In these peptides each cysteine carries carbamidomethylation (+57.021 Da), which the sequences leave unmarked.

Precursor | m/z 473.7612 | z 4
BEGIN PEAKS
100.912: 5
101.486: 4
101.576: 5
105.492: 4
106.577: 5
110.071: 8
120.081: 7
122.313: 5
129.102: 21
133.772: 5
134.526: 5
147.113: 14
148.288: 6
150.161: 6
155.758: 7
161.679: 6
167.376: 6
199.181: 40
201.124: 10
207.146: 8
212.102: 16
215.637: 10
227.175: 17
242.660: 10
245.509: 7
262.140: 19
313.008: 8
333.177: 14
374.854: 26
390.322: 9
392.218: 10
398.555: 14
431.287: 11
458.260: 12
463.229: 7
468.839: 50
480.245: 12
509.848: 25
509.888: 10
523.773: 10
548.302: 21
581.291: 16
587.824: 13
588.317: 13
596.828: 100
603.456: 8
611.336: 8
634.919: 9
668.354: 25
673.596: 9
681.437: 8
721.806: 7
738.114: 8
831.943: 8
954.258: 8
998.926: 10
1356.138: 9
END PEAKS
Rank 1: TKDIVNGLRSVQTFADK - firm
Molecular formula: C82H138N24O27; Theoretical neutral mass: 1891.0163 Da; Intensity explained: 21%; Protein match: F-actin-capping protein subunit beta (CAPZB, P47756); Position in protein: 236-252; Measured neutral mass: 1891.016 Da; Residues the ladder does not order: T1-K2, D3-I4, G7-Q12
Fragment assignments: 668.354 is y_12^2+; 129.102 is y_1-H2O; 262.140 is y_2; 581.291 is y_5; 333.177 is y_3; 147.113 is y_1; 458.260 is b_4; 480.245 is y_4; 611.336 is y_11^2+; 831.943 is y_15^2+; 120.081 is imm. F

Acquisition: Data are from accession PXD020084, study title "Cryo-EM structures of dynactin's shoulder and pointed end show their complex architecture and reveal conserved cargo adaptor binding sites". Sample origin: Homo sapiens. Structural study of the dynactin complex combining cryo-EM with crosslinking mass spectrometry to build models of the shoulder and pointed end. Purified dynactin was crosslinked with BS3, digested, and crosslinked peptides were enriched by strong cation exchange and size exclusion chromatography fractionation before LC-MS/MS; crosslinks support subunit assignment. Experimental condition: run type: fraction series; material: purified dynactin complex from brain; treatment: BS3 crosslinking; dose: 1.5 mM BS3; time: 2 hours crosslinking at 4 °C; extract: strong cation exchange crosslink enrichment; fraction: SCX fractions 20-21. For digestion, trypsin was used. Analysis was carried out on Orbitrap Fusion Lumos.